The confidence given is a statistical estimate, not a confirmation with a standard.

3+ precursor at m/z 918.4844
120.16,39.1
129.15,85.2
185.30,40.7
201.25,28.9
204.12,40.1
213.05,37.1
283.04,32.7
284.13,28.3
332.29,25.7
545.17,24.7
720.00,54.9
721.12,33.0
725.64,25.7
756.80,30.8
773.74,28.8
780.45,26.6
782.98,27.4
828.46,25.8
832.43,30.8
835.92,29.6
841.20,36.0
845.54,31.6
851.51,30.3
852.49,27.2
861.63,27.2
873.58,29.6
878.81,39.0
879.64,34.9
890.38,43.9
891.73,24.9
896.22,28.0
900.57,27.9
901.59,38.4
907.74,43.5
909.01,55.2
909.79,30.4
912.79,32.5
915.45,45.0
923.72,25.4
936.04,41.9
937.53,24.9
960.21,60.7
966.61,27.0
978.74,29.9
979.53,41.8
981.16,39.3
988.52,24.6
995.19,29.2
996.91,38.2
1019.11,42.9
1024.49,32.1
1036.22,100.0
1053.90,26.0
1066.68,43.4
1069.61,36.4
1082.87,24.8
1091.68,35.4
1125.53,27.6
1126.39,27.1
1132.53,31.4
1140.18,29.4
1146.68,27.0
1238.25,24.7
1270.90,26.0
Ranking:
* VLTGNPRLDLQEINNWVQAQ[Deamidated]MKGK | 0.30
* VLTGNPRLDLQEINNWVQ[Deamidated]AQMKGK | 0.25
* VLTGNPRLDLQEIN[Deamidated]NWVQAQMKGK | 0.10
* VLTGNPRLDLQ[Deamidated]EINNWVQAQMKGK | 0.05
The site of the modification is ambiguous.
Observed mass: 2752.431 Da
Ions assigned for the leading candidate: 890.38 -> y(8), 204.12 -> y(2), 213.05 -> b(2), 912.79 -> prec-H2O(3+), 851.51 -> b(8), 773.74 -> y(13)(2+) or b(14)-H2O(2+), 966.61 -> b(9), 1270.90 -> y(22)(2+), 332.29 -> y(3) or y(6)(2+), 725.64 -> b(13)(2+)

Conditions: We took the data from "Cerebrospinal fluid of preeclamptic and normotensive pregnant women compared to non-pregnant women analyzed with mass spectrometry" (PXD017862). In terms of species, the sample is from Homo sapiens. Recorded for this sample: material: cerebrospinal fluid; clinical group: non-pregnant. For digestion, trypsin was used. Instrument = Orbitrap Fusion Lumos; fragmentation = HCD. Fragment masses are of low resolution, good to about 0.5 m/z.